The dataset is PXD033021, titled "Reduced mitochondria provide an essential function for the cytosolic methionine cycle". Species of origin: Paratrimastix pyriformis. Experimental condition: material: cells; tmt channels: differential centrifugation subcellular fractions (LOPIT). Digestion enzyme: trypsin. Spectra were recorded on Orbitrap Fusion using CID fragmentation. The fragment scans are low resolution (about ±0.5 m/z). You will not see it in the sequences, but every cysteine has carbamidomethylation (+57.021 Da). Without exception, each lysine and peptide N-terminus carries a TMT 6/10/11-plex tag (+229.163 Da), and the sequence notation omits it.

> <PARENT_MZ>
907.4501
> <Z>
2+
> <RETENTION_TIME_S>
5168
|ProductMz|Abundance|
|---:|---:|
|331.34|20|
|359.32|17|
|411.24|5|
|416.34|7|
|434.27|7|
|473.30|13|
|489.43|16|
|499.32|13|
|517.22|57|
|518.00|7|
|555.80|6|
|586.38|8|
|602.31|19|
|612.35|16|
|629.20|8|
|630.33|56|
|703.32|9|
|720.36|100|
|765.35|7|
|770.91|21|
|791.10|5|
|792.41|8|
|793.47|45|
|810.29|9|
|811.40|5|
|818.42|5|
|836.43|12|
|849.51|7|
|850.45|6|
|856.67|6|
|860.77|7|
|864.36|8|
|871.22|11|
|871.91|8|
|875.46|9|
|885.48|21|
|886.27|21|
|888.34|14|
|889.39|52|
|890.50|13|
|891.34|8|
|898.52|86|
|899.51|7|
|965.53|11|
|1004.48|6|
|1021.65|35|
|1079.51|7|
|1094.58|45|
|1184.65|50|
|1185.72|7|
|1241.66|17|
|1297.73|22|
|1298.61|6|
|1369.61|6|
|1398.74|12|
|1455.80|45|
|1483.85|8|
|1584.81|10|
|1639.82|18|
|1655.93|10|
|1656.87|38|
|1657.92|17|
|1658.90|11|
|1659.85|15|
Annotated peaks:
y6: 720.36
y7 +E: 849.51
y9 +DG: 1021.65
y10 +Y: 1184.65
y11 +I: 1297.73
y12 +T: 1398.74
y13 +G: 1455.80
b1 +E: 359.32
b2 +G: 416.34
b3 +T: 517.22
b4 +I: 630.33
b5 +Y: 793.47
b7 +DG: 965.53
b8 +E: 1094.58
b9 +F: 1241.66
b10 +Q: 1369.61
b11 +N: 1483.85
b13 +GV: 1639.82
y6-NH3: 703.32
y9-NH3: 1004.48
b3-H2O: 499.32
b4-H2O: 612.35
a3: 489.43
y3 or a1: 331.34
parent-H2O(2+): 898.52
y10 M+1: 1185.72
y11 M+1: 1298.61
Rank 1: EGTIYDGEFQNGVR
Match probability: 0.99
Matched intensity: 62%
Bond coverage: 11 of 13
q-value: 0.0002
From protein: MORN motif protein (PAPYR_3775, A0ABQ8UNL6)
Stretches of unproven order: D6-G7, G12-V13